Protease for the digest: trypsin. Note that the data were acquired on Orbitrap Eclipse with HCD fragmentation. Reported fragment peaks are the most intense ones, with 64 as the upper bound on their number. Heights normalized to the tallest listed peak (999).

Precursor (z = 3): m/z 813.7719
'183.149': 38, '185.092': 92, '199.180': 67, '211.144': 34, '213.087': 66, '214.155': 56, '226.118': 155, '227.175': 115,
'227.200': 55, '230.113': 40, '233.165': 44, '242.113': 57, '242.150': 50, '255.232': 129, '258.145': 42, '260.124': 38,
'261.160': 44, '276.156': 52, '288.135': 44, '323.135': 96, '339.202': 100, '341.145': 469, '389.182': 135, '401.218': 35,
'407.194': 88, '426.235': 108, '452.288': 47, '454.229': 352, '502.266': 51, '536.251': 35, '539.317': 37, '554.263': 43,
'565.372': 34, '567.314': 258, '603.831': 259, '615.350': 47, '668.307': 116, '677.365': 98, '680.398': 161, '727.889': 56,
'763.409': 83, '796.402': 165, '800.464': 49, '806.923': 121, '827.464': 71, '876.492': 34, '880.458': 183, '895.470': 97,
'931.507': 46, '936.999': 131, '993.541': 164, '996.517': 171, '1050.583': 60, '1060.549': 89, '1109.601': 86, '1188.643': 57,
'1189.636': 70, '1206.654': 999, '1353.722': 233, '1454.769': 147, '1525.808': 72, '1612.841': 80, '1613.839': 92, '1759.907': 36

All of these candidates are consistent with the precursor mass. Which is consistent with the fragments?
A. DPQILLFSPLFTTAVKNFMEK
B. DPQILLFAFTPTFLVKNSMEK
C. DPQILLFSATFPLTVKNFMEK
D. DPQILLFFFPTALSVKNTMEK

C (DPQILLFSATFPLTVKNFMEK).

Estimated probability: 99%
Annotated peaks: 276.156 (y2 +EK), 407.194 (y3 +M), 554.263 (y4 +F), 668.307 (y5 +N), 796.402 (y6 +K), 895.470 (y7 +V), 996.517 (y8 +T), 1109.601 (y9 +L), 1206.654 (y10 +P), 603.831 (y10(2+)), 1353.722 (y11 +F), 677.365 (y11(2+)), 1454.769 (y12 +T), 727.889 (y12(2+)), 1525.808 (y13 +A), 763.409 (y13(2+)), 1612.841 (y14 +S), 806.923 (y14(2+)), 1759.907 (y15 +F), 880.458 (y15(2+)), 936.999 (y16(2+) +L), 993.541 (y17(2+) +L), 213.087 (b2 +DP), 341.145 (b3 +Q), 454.229 (b4 +I), 567.314 (b5 +L), 680.398 (b6 +L), 827.464 (b7 +F), 258.145 (y2-H2O), 389.182 (y3-H2O), 536.251 (y4-H2O), 1188.643 (y10-H2O), 1189.636 (y10-NH3), 323.135 (b3-H2O), 185.092 (a2), 426.235 (a4), 539.317 (a5), 183.149 (internal-PL-CO), 199.180 (internal-IL-CO), 211.144 (internal-PL), 214.155 (internal-QI-CO), 226.118 (internal-PQ), 227.175 (internal-IL), 233.165 (internal-LF-CO), 242.113 (internal-SAT-H2O), 242.150 (internal-QI), 260.124 (internal-SAT), 261.160 (internal-LF), 339.202 (internal-PQI), 452.288 (internal-PQIL), 565.372 (internal-PQILL), 1613.839 (y14 isotope)